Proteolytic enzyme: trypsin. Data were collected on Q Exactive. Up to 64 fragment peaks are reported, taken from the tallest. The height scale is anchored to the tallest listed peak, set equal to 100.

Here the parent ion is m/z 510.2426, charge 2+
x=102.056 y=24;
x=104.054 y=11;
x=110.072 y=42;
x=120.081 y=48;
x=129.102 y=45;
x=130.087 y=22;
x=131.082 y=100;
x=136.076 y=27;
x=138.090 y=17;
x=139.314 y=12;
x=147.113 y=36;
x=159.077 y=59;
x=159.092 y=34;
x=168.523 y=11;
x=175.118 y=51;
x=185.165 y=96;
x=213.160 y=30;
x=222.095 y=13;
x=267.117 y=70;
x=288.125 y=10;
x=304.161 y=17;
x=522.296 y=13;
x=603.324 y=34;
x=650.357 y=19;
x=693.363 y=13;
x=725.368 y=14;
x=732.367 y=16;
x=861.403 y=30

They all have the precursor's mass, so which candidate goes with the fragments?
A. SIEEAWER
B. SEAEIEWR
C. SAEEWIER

The answer is C. b and y ions that find a matching peak: 2 for A, 4 for B and 6 for C.

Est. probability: 99%
Identified fragments: 102.056: immonium E; 131.082: a2; 159.077: b2; 159.092: immonium W; 175.118: y1; 304.161: y2; 603.324: y4; 732.367: y5; 861.403: y6